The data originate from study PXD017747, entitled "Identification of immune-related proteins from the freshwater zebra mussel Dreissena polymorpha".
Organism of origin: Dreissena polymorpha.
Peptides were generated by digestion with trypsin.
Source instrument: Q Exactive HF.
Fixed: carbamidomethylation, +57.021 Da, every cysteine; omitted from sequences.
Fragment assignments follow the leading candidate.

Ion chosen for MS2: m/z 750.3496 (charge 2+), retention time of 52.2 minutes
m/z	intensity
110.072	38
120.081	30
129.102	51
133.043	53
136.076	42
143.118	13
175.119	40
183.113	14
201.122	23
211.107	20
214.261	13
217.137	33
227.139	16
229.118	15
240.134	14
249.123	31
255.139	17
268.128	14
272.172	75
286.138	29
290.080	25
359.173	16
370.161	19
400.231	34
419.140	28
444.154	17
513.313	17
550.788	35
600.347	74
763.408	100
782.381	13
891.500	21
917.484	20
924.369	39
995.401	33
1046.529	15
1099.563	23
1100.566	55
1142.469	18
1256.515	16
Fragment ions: 175.12 -> y1 +R; 272.17 -> y2 +P; 400.23 -> y3 +Q; 513.31 -> y4 +I; 600.35 -> y5 +S; 763.41 -> y6 +Y; 917.48 -> y7-NH3; 1046.53 -> y8-NH3; 419.14 -> b3-H2O; 249.12 -> a2; 183.11 -> internal SI-H2O; 201.12 -> internal SI; 290.08 -> internal CE; 120.08 -> Imm-F; 133.04 -> Imm-C(cam); 136.08 -> Imm-Y
Peptide call: EFCEK(+43.01)YSIQPR - more likely than not, 70% / something unlisted - less likely, 30%